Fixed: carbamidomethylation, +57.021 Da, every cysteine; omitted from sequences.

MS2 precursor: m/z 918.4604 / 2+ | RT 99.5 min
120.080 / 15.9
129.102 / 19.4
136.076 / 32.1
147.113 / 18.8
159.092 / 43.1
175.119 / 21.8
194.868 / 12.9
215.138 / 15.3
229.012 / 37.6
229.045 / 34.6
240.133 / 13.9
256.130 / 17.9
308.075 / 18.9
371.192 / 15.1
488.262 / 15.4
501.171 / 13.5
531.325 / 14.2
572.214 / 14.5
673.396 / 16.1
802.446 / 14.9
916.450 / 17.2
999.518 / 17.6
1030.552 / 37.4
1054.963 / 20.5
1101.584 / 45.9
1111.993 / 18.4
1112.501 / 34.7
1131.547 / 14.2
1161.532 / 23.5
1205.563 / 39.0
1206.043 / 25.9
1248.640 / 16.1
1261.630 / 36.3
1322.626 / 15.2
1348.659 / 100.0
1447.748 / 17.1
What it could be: {"LTSSVSCALDEAAAALTR": "99%"}
Intensity explained: 39% | Cleavages seen: 10 of 17 | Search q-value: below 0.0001 | Observed mass: 1834.906 Da
Interpreted peaks:
120.080 / 15.9 <?>
129.102 / 19.4 <?>
136.076 / 32.1 <?>
147.113 / 18.8 <?>
159.092 / 43.1 <?>
175.119 / 21.8 <y(1)+>
194.868 / 12.9 <?>
215.138 / 15.3 <b(2)+>
229.012 / 37.6 <?>
229.045 / 34.6 <?>
240.133 / 13.9 <?>
256.130 / 17.9 <?>
308.075 / 18.9 <?>
371.192 / 15.1 <b(4)-H2O+>
488.262 / 15.4 <b(5)+>
501.171 / 13.5 <?>
531.325 / 14.2 <y(5)+>
572.214 / 14.5 <?>
673.396 / 16.1 <y(7)+>
802.446 / 14.9 <y(8)+>
916.450 / 17.2 <?>
999.518 / 17.6 <?>
1030.552 / 37.4 <y(10)+>
1054.963 / 20.5 <?>
1101.584 / 45.9 <y(11)+>
1111.993 / 18.4 <?>
1112.501 / 34.7 <?>
1131.547 / 14.2 <?>
1161.532 / 23.5 <?>
1205.563 / 39.0 <?>
1206.043 / 25.9 <?>
1248.640 / 16.1 <?>
1261.630 / 36.3 <y(12)+>
1322.626 / 15.2 <?>
1348.659 / 100.0 <y(13)+>
1447.748 / 17.1 <y(14)+>

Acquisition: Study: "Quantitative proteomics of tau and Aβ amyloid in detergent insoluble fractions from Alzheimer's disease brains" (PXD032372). The sample comes from Homo sapiens. Peptides were generated by digestion with trypsin. Tandem mass spectra were obtained on Orbitrap Eclipse by means of HCD fragmentation.